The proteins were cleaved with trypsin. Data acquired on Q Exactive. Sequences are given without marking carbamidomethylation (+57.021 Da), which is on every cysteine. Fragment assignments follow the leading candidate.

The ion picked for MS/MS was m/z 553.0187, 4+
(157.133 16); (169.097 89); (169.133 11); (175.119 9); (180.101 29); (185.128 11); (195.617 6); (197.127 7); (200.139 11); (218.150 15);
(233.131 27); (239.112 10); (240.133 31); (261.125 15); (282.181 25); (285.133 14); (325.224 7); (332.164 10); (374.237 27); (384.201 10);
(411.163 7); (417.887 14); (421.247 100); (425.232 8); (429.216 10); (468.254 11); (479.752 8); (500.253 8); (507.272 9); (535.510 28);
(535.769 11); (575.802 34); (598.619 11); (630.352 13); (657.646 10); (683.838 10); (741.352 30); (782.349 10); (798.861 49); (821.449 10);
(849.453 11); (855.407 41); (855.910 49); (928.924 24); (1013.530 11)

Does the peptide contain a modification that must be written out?
Yes, this peptide has oxidation on M5.

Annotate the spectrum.
218.150 [y2 +AK] | 374.237 [y4 +GV] | 421.247 [y8 2+] | 1013.530 [y10 +GD] | 507.272 [y10 2+] | 575.802 [y11 2+ +H] | 384.201 [y11 3+] | 417.887 [y12 3+ +T] | 683.838 [y13 2+ +D] | 741.352 [y14 2+ +D] | 798.861 [y15 2+ +D] | 855.407 [y16 2+ +I] | 928.924 [y17 2+ +M(ox)] | 169.097 [b2 +AP] | 240.133 [b3 +A] | 500.253 [b5 +LM(ox)] | 200.139 [y2-H2O] | 157.133 [internal-AL-CO] | 185.128 [internal-AL] | 233.131 [internal-LM(ox)-CO] | 239.112 [internal-TH] | 261.125 [internal-LM(ox)] | 282.181 [internal-PAL] | 332.164 [internal-ALM(ox)] | 411.163 [internal-DTHG] | 429.216 [internal-PALM(ox)] | 468.254 [internal-DVRP] | 855.910 [y16 2+ isotope]

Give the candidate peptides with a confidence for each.
1) APALM(ox)IDDDTHGDVRPDGVAK (near certain)

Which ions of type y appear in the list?
y2, y4, y8, y10, y11, y12, y13, y14, y15, y16 and y17.

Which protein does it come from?
NADH-quinone oxidoreductase subunit E (nuoE, Q9I0J8), residues 140 to 160.

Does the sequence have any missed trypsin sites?
Missed sites: 0.